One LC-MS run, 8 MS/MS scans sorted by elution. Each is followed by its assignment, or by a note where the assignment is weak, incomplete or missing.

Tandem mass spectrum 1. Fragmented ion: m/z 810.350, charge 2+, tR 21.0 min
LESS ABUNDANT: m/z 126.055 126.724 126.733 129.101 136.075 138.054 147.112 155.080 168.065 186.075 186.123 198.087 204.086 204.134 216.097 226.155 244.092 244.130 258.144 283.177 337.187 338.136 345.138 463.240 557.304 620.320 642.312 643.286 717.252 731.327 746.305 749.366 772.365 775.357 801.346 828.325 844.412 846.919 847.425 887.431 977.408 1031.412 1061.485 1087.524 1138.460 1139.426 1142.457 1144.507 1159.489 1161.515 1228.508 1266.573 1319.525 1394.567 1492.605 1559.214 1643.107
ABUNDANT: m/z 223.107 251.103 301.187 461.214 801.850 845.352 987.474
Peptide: KPEC[Carbamidomethyl]QSDWQC[Carbamidomethyl]PGK, 0.99
Calculated mass: 1618.6868 Da
Annotation:
y1 +K	147.112
y2 +G	204.134
y3 +P	301.187
y4 +C[Carbamidomethyl]	461.214
y6 +WQ	775.357
y8 +SD	977.408
y11 +EC[Carbamidomethyl]Q	1394.567
y12++ +P	746.305
b2 +KP	226.155
b5 +EC[Carbamidomethyl]Q	643.286
b7 +SD	845.352
b8 +W	1031.412
b9 +Q	1159.489
b10 +C[Carbamidomethyl]	1319.525
y1-H2O	129.101
y2-H2O	186.123
y3-H2O	283.177
b3-H2O	337.187
b7-NH3	828.325
b9-NH3	1142.457
p-H2O++	801.346
p-NH3++	801.850
int. PEC[Carbamidomethyl]QSD	717.252

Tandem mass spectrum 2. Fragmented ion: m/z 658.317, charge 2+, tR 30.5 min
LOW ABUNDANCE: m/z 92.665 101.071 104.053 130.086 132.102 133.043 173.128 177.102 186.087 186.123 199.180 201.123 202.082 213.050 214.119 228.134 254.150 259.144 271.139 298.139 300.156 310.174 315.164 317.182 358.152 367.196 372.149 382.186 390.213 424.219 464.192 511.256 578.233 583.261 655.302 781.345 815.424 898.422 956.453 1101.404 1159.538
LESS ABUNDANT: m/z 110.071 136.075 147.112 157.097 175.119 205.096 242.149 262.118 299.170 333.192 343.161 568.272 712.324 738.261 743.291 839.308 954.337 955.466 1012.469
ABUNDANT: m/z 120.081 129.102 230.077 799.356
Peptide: GVFGGVSGSGSGGYK, 0.99
Calculated mass: 1314.6204 Da
Annotation:
y1 +K	147.112
y2 +Y	310.174
y3 +G	367.196
y4 +G	424.219
y5 +S	511.256
y6 +G	568.272
y7 +S	655.302
y8 +G	712.324
y9 +S	799.356
y10 +V	898.422
y12 +GG	1012.469
y13 +F	1159.538
b2 +GV	157.097
y1-NH3	130.086
y9-H2O	781.345
a2	129.102
int. FG-CO	177.102
int. GSG	202.082
int. FG	205.096
int. GGV	214.119
int. FGG	262.118
imm. F	120.081
imm. Y	136.075

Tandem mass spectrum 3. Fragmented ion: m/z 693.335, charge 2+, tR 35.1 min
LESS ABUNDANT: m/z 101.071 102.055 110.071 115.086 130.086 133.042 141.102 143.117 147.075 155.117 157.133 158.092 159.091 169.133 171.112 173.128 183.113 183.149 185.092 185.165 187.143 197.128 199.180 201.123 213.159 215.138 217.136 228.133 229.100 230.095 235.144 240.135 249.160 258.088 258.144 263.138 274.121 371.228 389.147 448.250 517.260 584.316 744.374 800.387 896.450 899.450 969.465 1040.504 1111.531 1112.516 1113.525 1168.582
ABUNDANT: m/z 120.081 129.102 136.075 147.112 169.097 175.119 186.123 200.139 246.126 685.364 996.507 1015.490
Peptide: C[Carbamidomethyl]LDPVDTPNPTR as its M+1 isotope, 0.90
Calculated mass: 1383.6453 Da
Annotation:
y1 +R	175.119
y5	584.316
y6 +T	685.364
y7 +D	800.387
y8 +V	899.450
y9 +P	996.507
y10 +D	1111.531
b2 +C[Carbamidomethyl]L	274.121
b3 +D	389.147
y1-NH3	158.092
a1	133.042
a2	246.126

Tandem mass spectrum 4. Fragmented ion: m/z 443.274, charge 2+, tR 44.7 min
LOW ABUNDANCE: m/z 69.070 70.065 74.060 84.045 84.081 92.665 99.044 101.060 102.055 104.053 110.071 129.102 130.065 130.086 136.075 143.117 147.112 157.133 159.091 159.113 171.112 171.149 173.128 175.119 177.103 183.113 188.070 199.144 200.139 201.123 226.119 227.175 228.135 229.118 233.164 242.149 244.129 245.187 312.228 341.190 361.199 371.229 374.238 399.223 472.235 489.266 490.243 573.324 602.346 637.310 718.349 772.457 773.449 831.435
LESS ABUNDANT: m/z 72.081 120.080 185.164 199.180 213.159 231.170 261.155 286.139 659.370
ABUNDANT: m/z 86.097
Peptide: IIGIDLNK, 0.99
Calculated mass: 884.5331 Da
Annotation:
y1 +K	147.112
y2 +N	261.155
y3 +L	374.238
y4 +D	489.266
y5 +I	602.346
y6 +G	659.370
y7 +I	772.457
b2 +II	227.175
y1-H2O	129.102
y1-NH3	130.086
y2-NH3	244.129
y4-NH3	472.235
a2	199.180
int. IG-CO	143.117
int. IG	171.112
int. LN-CO	200.139
int. ID-CO	201.123
int. LN	228.135
int. ID	229.118
int. GID	286.139
int. IGID	399.223
imm. K-NH3	84.081
imm. L/I	86.097

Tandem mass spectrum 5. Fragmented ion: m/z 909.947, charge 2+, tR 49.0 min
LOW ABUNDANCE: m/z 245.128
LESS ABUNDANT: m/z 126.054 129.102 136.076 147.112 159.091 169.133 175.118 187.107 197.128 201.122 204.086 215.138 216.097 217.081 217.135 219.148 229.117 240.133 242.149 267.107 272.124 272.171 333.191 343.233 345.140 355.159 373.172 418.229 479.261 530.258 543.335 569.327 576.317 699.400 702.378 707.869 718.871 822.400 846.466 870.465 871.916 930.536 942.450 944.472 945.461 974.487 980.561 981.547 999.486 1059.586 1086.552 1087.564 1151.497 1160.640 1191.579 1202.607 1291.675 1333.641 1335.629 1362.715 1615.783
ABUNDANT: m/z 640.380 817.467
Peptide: EKDIMDLYNQPEPVK, 0.99
Calculated mass: 1817.8870 Da
Annotation:
y1 +K	147.112
y3 +PV	343.233
y5 +PE	569.327
y8 +YNQ	974.487
y9 +L	1087.564
y10 +D	1202.607
y11 +M	1333.641
b3 +EKD	373.172
y1-H2O	129.102
b2-H2O	240.133
b3-H2O	355.159
imm. Y	136.076
Likely also present: AASDIAMTELPPTHPIR (2+, m/z 910.48): y1 175.118, b4 345.140, y7 817.467, y9 1059.586, y10 1160.640, y11 1291.675, y12 1362.715

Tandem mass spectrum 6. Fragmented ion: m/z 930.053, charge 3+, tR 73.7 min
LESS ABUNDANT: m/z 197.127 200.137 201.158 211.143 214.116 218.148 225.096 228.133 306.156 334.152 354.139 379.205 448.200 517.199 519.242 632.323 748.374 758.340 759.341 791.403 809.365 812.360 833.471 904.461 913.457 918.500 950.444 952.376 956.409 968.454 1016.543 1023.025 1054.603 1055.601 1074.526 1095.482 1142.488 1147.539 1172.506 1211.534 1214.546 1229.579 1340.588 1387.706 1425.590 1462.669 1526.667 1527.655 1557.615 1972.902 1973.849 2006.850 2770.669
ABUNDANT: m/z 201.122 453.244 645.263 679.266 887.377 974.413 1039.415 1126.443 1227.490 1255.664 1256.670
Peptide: SHEYQLESWADSQTSSC[Carbamidomethyl]LC[Carbamidomethyl]ADDAK, 0.99
Calculated mass: 2787.1388 Da
Annotation:
y2 +AK	218.148
y4 +DD	448.200
y5 +A	519.242
y6 +C[Carbamidomethyl]	679.266
y8 +C[Carbamidomethyl]L	952.376
y9 +S	1039.415
y10 +S	1126.443
y11 +T	1227.490
y14 +DSQ	1557.615
b2 +SH	225.096
b3 +E	354.139
b4 +Y	517.199
b5 +Q	645.263
b6 +L	758.340
b7 +E	887.377
b8 +S	974.413
y2-H2O	200.137
y2-NH3	201.122
b8-H2O	956.409
b9-H2O	1142.488

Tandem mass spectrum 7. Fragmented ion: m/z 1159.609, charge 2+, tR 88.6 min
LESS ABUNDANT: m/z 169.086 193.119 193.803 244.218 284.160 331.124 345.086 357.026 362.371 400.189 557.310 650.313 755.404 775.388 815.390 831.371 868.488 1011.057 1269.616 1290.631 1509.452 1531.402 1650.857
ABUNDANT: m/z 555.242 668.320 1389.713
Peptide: no peptide assigned

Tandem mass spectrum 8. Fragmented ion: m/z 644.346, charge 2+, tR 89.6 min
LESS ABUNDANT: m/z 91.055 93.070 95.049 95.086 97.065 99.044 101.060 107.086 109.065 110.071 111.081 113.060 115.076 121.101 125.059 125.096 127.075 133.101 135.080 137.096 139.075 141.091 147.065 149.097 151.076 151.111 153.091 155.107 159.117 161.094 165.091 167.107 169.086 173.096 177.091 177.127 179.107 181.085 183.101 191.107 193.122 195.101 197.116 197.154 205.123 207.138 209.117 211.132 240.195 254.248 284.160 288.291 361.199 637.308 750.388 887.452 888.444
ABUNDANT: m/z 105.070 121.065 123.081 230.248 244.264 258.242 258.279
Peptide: TSIVHLFEWR, 0.90
Calculated mass: 1286.6772 Da
Annotation:
y2 +WR	361.199
y4 +FE	637.308
y5 +L	750.388
y6 +H	887.452
b3-H2O	284.160
a2	161.094
imm. H	110.071

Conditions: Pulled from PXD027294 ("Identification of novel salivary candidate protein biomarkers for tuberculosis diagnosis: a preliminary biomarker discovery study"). Sample: Homo sapiens. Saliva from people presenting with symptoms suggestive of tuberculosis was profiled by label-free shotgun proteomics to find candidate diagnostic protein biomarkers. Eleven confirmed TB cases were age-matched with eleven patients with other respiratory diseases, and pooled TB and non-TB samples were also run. Sample conditions: material: saliva. Enzyme: trypsin. Tandem mass spectra were obtained on Q Exactive by means of HCD fragmentation.